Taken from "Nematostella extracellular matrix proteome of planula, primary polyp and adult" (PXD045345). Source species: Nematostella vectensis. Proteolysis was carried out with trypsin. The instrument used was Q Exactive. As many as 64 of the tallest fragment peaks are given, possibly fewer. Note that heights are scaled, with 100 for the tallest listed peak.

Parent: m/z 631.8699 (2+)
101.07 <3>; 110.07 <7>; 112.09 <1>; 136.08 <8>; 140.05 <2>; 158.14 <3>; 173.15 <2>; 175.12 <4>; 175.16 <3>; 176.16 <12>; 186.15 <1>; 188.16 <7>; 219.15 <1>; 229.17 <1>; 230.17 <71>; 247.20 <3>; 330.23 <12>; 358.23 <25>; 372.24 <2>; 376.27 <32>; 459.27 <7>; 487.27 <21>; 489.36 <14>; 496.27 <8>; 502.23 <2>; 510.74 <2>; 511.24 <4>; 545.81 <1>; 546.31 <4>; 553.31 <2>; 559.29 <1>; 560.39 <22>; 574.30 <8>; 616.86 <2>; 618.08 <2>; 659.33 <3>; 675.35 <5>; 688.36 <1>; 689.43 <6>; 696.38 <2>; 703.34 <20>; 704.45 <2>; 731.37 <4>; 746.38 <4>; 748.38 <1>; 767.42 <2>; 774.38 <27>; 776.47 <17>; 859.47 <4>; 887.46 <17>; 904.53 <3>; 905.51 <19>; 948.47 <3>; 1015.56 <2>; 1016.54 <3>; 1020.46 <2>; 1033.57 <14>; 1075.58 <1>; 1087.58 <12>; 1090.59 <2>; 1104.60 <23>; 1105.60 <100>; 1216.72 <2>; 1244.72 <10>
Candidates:
  [+229.1629]-QESEALK[+229.1629]: 0.99
PTMs: a TMT 6/10/11-plex tag on the N-terminus and a TMT 6/10/11-plex tag on K7
Elemental formula: C49[13C]8H97N11[15N]2O18
Monoisotopic mass: 1261.7284 Da
Bonds covered: 6 of 6
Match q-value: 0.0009
From protein: Uncharacterized protein (NEMVEDRAFT_v1g105798, A7S5Z1)
Location: 9-15
Protein's organism: Nematostella vectensis
Precursor neutral mass: 1261.725 Da
Order not fixed by the main ion series: none
Labelled peaks: 101.07 [immonium Q] | 230.17 [cleaved tag] | 330.23 [a1] | 358.23 [b1] | 376.27 [y1] | 459.27 [a2] | 487.27 [b2] | 489.36 [y2] | 546.31 [a3] | 560.39 [y3] | 574.30 [b3] | 675.35 [a4] | 689.43 [y4] | 703.34 [b4] | 746.38 [a5] | 774.38 [b5] | 776.47 [y5] | 859.47 [a6] | 887.46 [b6] | 905.51 [y6]